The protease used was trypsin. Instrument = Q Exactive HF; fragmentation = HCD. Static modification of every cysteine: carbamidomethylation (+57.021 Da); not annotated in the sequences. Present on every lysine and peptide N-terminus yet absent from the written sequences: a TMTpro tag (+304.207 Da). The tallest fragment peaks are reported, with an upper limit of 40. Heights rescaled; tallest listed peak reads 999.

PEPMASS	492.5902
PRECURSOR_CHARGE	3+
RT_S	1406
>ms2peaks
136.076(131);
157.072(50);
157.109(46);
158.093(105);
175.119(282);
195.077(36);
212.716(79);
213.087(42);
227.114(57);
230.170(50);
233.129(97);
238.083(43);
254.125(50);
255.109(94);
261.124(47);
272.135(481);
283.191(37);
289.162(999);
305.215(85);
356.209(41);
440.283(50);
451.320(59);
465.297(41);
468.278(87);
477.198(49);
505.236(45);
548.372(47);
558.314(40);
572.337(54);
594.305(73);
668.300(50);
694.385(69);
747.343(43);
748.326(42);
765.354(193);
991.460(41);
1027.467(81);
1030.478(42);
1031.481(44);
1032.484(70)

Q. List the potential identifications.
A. YSRPYTDNR
Conf.: firm, 99%

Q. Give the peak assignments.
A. 136.08 is Imm-Y | 157.11 is y1-H2O | 158.09 is y1-NH3 | 175.12 is y1 | 233.13 is internal PY-CO | 261.12 is internal PY | 272.14 is y2-NH3 | 289.16 is y2 | 305.22 is whole tag | 356.21 is b3²⁺ | 440.28 is a1 | 468.28 is b1 | 477.20 is internal PYTD | 505.24 is y4 | 594.31 is b7²⁺ | 668.30 is y5 | 694.39 is b3-NH3 | 747.34 is y6-H2O | 748.33 is y6-NH3 | 765.35 is y6 | 991.46 is y8-NH3

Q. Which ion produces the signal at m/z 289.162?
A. Identity of m/z 289.162: y2 - the last 2 residues (NR), charge 1+.

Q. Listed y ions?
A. y1, y2, y4, y5 and y6.